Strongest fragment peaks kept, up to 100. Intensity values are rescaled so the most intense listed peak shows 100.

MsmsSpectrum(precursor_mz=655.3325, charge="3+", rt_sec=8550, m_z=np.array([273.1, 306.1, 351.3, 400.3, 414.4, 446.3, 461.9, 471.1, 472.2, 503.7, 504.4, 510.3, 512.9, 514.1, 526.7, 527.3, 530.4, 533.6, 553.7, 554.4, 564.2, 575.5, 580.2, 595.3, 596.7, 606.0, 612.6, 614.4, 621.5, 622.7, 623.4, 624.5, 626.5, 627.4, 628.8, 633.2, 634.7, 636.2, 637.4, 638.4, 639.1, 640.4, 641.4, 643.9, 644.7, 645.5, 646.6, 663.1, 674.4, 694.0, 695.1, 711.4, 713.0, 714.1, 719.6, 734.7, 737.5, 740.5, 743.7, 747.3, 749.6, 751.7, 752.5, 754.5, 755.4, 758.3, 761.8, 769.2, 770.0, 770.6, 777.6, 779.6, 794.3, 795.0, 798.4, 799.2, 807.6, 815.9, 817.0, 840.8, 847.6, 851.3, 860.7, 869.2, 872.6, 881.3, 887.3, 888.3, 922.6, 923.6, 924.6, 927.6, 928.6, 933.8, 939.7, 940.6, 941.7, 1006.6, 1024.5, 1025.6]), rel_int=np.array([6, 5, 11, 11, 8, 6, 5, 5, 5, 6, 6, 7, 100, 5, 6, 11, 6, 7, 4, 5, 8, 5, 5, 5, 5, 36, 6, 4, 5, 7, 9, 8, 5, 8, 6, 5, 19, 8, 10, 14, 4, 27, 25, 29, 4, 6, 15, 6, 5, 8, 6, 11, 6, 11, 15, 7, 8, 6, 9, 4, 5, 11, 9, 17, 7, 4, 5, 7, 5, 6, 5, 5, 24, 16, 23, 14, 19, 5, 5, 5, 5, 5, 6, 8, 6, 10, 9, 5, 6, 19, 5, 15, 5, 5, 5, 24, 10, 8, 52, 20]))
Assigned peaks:
y3 +FGK: 351.3
y5 +NV: 564.2
y6 +F: 711.4
y7 +S: 798.4
y8 +E: 927.6
y9 +P: 1024.5
y9²⁺: 512.9
y10²⁺ +W: 606.0
y12²⁺ +IN: 719.6
y15²⁺ +GEL: 869.2
b5: 527.3
b6 +I: 640.4
b7 +N: 754.5
b8 +W: 940.6
b11²⁺ +PES: 627.4
b14²⁺ +FNV: 807.6
b15²⁺ +F: 881.3
b6-NH3: 623.4
b7+i: 755.4
y8+i: 928.6
b8+i: 941.7
y9+i: 1025.6
Suggested sequence: LNGELINWPESFNVFGK 0.99
Precursor error: -4.2 ppm; Cleavages seen: 11 of 16

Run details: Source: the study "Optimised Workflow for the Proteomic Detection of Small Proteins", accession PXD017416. Sampled organism(s): Bacillus subtilis subsp. subtilis str. 168. Conditions of this sample: strain: 168 trp+; material: cells; extract: Lys-C digest; method: LTQ Orbitrap Elite, CID. Fragmented using CID. MS2 resolution: low (0.5 m/z tolerance).